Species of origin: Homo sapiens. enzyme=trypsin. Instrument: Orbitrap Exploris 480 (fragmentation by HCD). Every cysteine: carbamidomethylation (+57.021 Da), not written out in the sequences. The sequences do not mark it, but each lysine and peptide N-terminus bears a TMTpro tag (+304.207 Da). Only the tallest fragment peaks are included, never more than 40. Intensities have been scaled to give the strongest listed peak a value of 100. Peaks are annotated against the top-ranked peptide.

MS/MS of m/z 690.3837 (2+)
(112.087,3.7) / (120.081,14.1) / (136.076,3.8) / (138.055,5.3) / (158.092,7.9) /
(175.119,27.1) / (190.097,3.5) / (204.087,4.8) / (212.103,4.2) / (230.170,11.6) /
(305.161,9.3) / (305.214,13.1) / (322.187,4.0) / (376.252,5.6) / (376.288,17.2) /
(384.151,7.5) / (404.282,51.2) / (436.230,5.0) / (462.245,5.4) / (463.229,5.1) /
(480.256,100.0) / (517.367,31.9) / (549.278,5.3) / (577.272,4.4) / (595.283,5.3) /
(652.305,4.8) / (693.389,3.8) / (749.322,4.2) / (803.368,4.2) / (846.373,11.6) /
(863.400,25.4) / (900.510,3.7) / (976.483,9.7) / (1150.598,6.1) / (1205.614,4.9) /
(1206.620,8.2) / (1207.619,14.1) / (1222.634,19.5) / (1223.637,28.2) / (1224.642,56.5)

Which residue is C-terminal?
Arginine (R).

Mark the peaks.
175.119 = y1 +R; 322.187 = y2 +F; 480.256 = y4 +GT; 595.283 = y5 +D; 652.305 = y6 +G; 863.400 = y8 +PN; 976.483 = y9 +I; 404.282 = b1 +V; 517.367 = b2 +I; 900.510 = b6; 158.092 = y1-NH3; 305.161 = y2-NH3; 462.245 = y4-H2O; 463.229 = y4-NH3; 577.272 = y5-H2O; 749.322 = y7-NH3; 846.373 = y8-NH3; 376.288 = a1; 212.103 = PN internal; 384.151 = PNGD internal; 112.087 = immonium R-NH3; 120.081 = immonium F; 305.214 = whole tag

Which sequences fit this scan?
VIPNGDGTFR
Match probability: 99%

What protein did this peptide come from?
Filamin-C (FLNC, Q14315), residues 718 to 727.